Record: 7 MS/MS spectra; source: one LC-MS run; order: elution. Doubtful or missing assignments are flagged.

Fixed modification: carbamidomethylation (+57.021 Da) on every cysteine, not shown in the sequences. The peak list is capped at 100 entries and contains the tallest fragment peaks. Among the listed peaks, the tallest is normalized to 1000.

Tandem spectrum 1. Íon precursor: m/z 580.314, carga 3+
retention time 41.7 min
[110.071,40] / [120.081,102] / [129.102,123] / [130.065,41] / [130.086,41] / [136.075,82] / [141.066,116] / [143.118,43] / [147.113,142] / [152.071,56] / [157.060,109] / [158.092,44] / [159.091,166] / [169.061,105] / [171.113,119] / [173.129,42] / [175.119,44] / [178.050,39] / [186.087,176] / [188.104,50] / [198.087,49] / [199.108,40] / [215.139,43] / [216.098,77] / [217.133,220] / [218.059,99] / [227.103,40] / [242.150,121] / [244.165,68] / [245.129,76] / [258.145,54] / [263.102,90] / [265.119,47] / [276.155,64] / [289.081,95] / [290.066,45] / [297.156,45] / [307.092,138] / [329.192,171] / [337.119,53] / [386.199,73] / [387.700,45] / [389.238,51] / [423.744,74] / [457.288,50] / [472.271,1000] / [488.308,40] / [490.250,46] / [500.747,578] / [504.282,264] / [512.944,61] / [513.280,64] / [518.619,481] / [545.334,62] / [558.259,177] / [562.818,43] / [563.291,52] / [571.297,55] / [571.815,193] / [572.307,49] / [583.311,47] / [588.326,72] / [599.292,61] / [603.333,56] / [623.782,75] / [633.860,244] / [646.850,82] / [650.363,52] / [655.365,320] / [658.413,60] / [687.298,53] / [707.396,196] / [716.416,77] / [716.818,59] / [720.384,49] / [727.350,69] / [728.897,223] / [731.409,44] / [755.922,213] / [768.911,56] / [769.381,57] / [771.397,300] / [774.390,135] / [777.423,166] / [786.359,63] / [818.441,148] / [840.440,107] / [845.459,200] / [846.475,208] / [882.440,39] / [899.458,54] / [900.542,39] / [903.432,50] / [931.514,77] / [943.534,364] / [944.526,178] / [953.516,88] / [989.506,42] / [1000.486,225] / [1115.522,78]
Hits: {"ANPFGGASHAK(carb)GIVLEK": 0.85}
Peak labels: 147.113: y1, 276.155: y2, 389.238: y3, 488.308: y4, 658.413: y6, 900.542: y8, 562.818: y10++, 655.365: y13++, 728.897: y14++, 777.423: y15++, 518.619: y15+++, 186.087: b2, 129.102: y1-H2O, 130.086: y1-NH3, 258.145: y2-H2O, 646.850: y13-NH3++, 720.384: y14-NH3++, 768.911: y15-NH3++, 169.061: b2-NH3, 158.092: a2, 110.071: Imm-H, 120.081: Imm-F

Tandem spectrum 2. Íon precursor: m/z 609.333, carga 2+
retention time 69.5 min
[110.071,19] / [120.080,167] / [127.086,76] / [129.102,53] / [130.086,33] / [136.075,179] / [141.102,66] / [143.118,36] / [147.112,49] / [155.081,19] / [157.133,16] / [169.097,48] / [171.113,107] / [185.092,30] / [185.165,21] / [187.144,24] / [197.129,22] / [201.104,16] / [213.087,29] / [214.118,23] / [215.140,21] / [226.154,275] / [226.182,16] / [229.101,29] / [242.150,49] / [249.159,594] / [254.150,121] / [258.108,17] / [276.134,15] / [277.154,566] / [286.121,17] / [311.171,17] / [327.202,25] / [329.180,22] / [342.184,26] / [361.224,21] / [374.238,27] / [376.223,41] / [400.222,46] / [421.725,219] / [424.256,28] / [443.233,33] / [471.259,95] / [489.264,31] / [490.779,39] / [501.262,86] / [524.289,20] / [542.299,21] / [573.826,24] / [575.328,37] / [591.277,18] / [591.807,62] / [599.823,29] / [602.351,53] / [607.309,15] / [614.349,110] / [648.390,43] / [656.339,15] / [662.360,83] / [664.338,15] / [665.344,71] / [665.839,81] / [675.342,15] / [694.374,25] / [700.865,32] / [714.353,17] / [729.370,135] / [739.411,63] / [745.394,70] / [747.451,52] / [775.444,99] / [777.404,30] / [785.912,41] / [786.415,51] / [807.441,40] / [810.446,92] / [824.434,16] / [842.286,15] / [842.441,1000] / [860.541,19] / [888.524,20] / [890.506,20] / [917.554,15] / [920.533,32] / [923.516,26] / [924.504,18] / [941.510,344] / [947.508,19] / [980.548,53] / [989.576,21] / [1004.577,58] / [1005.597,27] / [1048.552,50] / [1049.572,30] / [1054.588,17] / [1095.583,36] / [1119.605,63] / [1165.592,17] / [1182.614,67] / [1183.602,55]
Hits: {"YIVPMLTVD(-h2o)GK": 0.75, "YIVPMLT(-h2o)VDGK": 0.05}
The fragments leave the site open.
Peak labels for the leading candidate: 147.112: y1, 400.222: y4, 501.262: y5, 614.349: y6, 745.394: y7, 842.441: y8, 421.725: y8++, 941.510: y9, 471.259: y9++, 1054.588: y10, 277.154: b2, 376.223: b3, 129.102: y1-H2O, 130.086: y1-NH3, 824.434: y8-H2O, 249.159: a2, 187.144: int LT-CO, 197.129: int VP, 201.104: int PM-CO, 215.140: int LT, 229.101: int PM, 342.184: int PML, 443.233: int PMLT, 542.299: int PMLTV, 136.075: Imm-Y

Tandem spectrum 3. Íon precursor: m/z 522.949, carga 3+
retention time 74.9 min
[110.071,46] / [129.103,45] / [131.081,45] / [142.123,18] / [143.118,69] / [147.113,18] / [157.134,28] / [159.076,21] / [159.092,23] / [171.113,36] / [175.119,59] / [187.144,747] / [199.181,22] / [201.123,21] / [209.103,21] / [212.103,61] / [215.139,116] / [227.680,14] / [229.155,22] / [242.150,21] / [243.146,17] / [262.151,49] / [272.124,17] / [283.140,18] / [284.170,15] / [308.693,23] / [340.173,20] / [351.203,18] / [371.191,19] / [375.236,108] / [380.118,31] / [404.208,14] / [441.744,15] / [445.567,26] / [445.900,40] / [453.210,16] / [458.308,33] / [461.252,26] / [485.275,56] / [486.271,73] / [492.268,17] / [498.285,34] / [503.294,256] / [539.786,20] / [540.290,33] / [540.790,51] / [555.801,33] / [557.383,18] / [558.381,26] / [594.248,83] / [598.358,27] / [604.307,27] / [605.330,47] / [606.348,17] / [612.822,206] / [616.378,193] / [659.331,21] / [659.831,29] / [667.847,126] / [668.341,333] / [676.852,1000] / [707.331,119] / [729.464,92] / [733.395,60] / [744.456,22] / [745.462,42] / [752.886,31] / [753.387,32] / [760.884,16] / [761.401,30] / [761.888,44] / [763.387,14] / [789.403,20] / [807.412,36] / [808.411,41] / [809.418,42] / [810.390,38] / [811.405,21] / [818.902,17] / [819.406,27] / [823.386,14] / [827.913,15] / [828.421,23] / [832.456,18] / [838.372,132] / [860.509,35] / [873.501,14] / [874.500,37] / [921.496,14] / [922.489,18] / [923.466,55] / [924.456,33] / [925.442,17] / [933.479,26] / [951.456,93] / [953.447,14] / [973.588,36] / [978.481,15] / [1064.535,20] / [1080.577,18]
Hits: {"TIQNDIMLLQLSR, carrying a sodium ion in place of a proton (+21.982 Da) at an undetermined site": 0.90}
Peak labels: 175.119: y1, 262.151: y2, 375.236: y3, 503.294: y4, 616.378: y5, 308.693: y5++, 729.464: y6, 860.509: y7, 973.588: y8, 555.801: y9++, 612.822: y10++, 676.852: y11++, 733.395: y12++, 215.139: b2, 594.248: b5, 707.331: b6, 838.372: b7, 951.456: b8, 1064.535: b9, 486.271: y4-NH3, 243.146: y4-H2O++, 604.307: y10-NH3++, 667.847: y11-H2O++, 668.341: y11-NH3++, 187.144: a2, 923.466: a8, 201.123: int LS, 242.150: int IQ, 380.118: int QND(na)

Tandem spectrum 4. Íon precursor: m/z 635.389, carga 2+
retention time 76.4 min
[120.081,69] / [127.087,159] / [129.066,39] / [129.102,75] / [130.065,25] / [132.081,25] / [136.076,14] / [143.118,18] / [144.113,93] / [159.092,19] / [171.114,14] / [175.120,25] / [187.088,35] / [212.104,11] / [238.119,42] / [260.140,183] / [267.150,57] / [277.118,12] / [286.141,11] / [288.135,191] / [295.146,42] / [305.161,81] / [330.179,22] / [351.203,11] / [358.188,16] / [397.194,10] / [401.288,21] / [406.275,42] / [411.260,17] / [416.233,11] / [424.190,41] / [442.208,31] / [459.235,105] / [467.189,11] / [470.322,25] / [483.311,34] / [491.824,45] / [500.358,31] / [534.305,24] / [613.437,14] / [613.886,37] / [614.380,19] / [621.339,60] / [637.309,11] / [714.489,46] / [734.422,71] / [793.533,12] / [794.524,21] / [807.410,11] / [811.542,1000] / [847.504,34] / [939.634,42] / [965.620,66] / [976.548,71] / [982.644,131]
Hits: {"TWK(carb)PTLVILR": 0.90}
Peak labels: 175.120: y1, 401.288: y3, 500.358: y4, 613.437: y5, 714.489: y6, 811.542: y7, 406.275: y7++, 982.644: y8, 491.824: y8++, 288.135: b2, 459.235: b3, 793.533: y7-H2O, 965.620: y8-NH3, 483.311: y8-NH3++, 442.208: b3-NH3, 260.140: a2, 358.188: int WK(carb), 411.260: int PTLV, 159.092: Imm-W

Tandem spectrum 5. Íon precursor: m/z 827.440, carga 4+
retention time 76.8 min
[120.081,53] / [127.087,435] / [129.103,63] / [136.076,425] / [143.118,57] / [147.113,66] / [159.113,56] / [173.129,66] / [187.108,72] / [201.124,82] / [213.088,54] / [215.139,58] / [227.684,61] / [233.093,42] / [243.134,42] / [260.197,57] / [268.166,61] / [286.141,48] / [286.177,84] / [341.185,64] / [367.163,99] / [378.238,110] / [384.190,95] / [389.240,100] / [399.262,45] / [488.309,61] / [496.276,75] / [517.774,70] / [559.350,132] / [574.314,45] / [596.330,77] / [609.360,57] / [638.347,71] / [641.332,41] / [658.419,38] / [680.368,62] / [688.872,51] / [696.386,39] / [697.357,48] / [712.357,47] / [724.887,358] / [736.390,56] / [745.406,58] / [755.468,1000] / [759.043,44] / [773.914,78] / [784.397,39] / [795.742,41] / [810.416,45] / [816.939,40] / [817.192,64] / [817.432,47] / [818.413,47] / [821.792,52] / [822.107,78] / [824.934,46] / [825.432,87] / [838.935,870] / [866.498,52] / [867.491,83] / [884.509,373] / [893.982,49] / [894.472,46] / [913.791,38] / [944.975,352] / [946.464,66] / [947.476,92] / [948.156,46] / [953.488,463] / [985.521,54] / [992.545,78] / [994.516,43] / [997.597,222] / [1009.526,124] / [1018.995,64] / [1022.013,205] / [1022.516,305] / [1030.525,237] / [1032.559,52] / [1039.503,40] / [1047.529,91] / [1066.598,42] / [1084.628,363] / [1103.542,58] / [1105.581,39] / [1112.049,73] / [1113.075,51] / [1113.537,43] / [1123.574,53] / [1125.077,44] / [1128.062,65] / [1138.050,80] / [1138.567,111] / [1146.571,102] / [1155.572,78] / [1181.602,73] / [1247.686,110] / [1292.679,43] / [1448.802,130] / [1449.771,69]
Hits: {"SVVLMSHLGRPDGVPMPDK(carb)YSLEPVAVELK": 0.90}
Peak labels: 147.113: y1, 260.197: y2, 389.240: y3, 488.309: y4, 559.350: y5, 658.419: y6, 755.468: y7, 378.238: y7++, 884.509: y8, 997.597: y9, 1084.628: y10, 1247.686: y11, 187.108: b2, 286.177: b3, 399.262: b4, 1292.679: b12, 724.887: b14++, 838.935: b16++, 944.975: b18++, 1030.525: b19++, 1112.049: b20++, 1155.572: b21++, 129.103: y1-H2O, 866.498: y8-H2O, 268.166: b3-H2O, 736.390: b7-H2O, 1022.013: b19-NH3++, 1103.542: b20-NH3++, 1146.571: b21-H2O++, 159.113: a2, 173.129: int SL-CO, 201.124: int SL, 213.088: int PD, 215.139: int LE-CO, 243.134: int LE, 384.190: int PDK(carb), 496.276: int PVAVE, 609.360: int PVAVEL, 136.076: Imm-Y, 1022.516: b19-NH3++ 13C

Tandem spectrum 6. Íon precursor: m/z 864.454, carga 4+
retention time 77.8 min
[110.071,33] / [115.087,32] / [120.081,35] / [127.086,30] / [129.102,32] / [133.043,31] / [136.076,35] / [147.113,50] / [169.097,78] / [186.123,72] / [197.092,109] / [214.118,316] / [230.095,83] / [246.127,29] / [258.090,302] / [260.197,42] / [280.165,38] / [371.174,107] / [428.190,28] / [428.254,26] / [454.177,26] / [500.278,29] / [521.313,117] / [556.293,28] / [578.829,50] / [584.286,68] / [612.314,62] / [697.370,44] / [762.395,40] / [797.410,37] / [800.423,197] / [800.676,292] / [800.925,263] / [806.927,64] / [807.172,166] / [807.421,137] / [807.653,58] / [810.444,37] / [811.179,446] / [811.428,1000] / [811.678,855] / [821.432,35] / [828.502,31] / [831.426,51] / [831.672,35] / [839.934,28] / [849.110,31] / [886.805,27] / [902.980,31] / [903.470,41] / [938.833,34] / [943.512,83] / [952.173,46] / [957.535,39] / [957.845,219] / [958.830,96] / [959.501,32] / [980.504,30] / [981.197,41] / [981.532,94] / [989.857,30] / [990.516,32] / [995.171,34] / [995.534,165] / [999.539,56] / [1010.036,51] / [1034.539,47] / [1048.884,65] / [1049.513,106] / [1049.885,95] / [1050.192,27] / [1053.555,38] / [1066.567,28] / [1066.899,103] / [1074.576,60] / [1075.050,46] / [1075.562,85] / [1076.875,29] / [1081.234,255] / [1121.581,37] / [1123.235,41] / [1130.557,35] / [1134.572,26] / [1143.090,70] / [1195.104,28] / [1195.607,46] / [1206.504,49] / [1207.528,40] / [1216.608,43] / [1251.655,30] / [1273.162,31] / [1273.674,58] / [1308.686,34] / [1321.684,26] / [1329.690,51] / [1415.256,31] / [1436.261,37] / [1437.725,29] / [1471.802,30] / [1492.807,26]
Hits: {"VNPCIGGVILFHETLYQK(carb)ADDGRPFPQVIK": 0.80}
Peak labels: 147.113: y1, 260.197: y2, 828.502: y7, 521.313: y9++, 578.829: y10++, 821.432: y14++, 902.980: y15++, 959.501: y16++, 1010.036: y17++, 1143.090: y19++, 762.395: y19+++, 1216.608: y20++, 811.428: y20+++, 1273.162: y21++, 849.110: y21+++, 1329.690: y22++, 886.805: y22+++, 938.833: y24+++, 1436.261: y25++, 957.845: y25+++, 1492.807: y26++, 995.534: y26+++, 1048.884: y27+++, 1081.234: y28+++, 811.179: y28++++, 214.118: b2, 584.286: b5, 797.410: b8, 129.102: y1-H2O, 1134.572: y19-NH3++, 197.092: b2-NH3, 454.177: b4-NH3, 186.123: a2, 556.293: a5, 371.174: int PCI, 110.071: Imm-H, 120.081: Imm-F, 133.043: Imm-C(cam), 136.076: Imm-Y, 1273.674: y21++ 13C

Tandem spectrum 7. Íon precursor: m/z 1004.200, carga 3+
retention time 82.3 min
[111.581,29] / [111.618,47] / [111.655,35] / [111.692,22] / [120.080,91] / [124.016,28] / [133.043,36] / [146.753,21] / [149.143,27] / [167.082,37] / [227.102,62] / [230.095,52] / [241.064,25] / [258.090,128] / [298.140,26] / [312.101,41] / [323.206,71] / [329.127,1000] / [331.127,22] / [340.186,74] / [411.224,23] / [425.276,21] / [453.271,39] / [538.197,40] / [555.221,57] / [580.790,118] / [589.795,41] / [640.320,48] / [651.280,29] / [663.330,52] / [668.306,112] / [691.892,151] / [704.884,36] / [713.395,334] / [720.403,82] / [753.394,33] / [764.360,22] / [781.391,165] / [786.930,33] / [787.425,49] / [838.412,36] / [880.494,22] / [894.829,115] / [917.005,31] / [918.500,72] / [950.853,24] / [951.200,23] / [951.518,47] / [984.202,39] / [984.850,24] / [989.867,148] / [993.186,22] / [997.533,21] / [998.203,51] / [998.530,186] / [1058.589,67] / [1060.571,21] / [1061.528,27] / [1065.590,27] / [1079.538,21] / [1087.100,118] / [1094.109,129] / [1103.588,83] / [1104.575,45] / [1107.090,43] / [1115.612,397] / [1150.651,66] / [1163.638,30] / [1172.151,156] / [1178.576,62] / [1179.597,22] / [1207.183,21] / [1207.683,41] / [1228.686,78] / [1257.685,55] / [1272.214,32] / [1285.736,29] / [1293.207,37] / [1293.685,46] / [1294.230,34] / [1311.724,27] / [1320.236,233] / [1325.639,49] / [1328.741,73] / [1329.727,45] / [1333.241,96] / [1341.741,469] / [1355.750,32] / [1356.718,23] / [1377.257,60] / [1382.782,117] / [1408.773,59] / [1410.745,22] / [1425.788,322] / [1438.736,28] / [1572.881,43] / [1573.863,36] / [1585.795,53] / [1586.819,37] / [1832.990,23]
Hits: {"CPAPELLGGPSVFLFPPKPK(carb)DTLMISR": 0.70, "CPAPELLGGPSVFLFPPK(carb)PKDTLMISR": 0.15}
The fragments leave the site open.
Peak labels for the leading candidate: 720.403: y6, 1103.588: y9, 1328.741: y11, 1425.788: y12, 713.395: y12++, 786.930: y13++, 1832.990: y15, 917.005: y15++, 1058.589: y18++, 1087.100: y19++, 1115.612: y20++, 1172.151: y21++, 1228.686: y22++, 1293.207: y23++, 1341.741: y24++, 894.829: y24+++, 1377.257: y25++, 918.500: y25+++, 950.853: y26+++, 258.090: b2, 329.127: b3, 555.221: b5, 668.306: b6, 781.391: b7, 838.412: b8, 1178.576: b12, 1325.639: b13, 1438.736: b14, 1585.795: b15, 1311.724: y11-NH3, 1408.773: y12-NH3, 704.884: y12-NH3++, 1107.090: y20-NH3++, 1163.638: y21-NH3++, 1333.241: y24-NH3++, 133.043: a1, 230.095: a2, 753.394: a7, 1410.745: a14, 998.203: prec-H2O+++, 998.530: prec-NH3+++, 227.102: int PE, 298.140: int APE, 323.206: int PPK, 340.186: int PEL, 411.224: int APEL, 453.271: int PELL, 120.080: Imm-F, 787.425: y13++ 13C

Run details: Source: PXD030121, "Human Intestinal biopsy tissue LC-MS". Sample species: Homo sapiens. Recorded for this sample: material: colon biopsy tissue; clinical group: severe ulcerative colitis; treatment: none (no infliximab history). Proteins were proteolysed with trypsin. Instrument = Orbitrap Exploris 480; fragmentation = HCD.